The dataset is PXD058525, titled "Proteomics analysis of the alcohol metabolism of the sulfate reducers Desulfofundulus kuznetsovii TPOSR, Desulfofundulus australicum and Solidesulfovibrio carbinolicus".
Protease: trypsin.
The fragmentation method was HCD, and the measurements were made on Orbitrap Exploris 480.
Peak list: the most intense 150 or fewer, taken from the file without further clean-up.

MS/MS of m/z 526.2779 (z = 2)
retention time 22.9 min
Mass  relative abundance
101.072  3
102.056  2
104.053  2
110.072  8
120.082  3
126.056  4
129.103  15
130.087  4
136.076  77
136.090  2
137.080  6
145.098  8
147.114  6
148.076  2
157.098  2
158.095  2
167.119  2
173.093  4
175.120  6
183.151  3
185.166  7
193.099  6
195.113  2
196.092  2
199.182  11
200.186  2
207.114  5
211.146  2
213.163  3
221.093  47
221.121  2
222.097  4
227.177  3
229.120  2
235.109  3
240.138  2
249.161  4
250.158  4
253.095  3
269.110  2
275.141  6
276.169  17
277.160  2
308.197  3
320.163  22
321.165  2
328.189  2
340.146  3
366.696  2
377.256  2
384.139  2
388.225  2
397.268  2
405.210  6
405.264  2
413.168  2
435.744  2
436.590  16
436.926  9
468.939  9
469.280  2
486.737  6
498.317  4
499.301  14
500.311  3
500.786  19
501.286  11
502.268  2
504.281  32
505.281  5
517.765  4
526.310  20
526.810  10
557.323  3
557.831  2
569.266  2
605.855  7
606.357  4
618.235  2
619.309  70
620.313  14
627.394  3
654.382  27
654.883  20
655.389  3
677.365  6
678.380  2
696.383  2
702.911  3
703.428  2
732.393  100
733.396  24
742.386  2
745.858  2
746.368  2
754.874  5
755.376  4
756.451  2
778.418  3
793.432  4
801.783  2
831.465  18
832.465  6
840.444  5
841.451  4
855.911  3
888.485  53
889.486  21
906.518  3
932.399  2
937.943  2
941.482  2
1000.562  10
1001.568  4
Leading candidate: YGVLDVETR
ID confidence: high, 99%
Calculated monoisotopic mass: 1050.5346 Da
Bonds covered: 8 of 8
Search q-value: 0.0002
Observed mass: 1050.541 Da
Residues whose order the peaks leave open: none
Fragment annotation: y6 732.393 | imm Y 136.076 | y5 619.309 | y8 888.485 | b2 221.093 | y4 504.281 | y6 isotope 733.396 | b3 320.163 | y8 isotope 889.486 | y7 831.465 | y2 276.169 | GV-CO internal 129.103 | y5 isotope 620.313 | VL-CO internal 185.166 | a2 193.099 | y1 175.120 | y3 405.210 | y7 isotope 832.465 | imm Y isotope 137.080 | y4 isotope 505.281 | precursor-NH3++ 517.765 | b2 isotope 222.097 | VL internal 213.163 | VLD internal 328.189 | y8-H2O++ 435.744 | b3 isotope 321.165 | LD internal 229.120 | GV internal 157.098 | imm E 102.056 | y6++ 366.696 | y1-NH3 158.095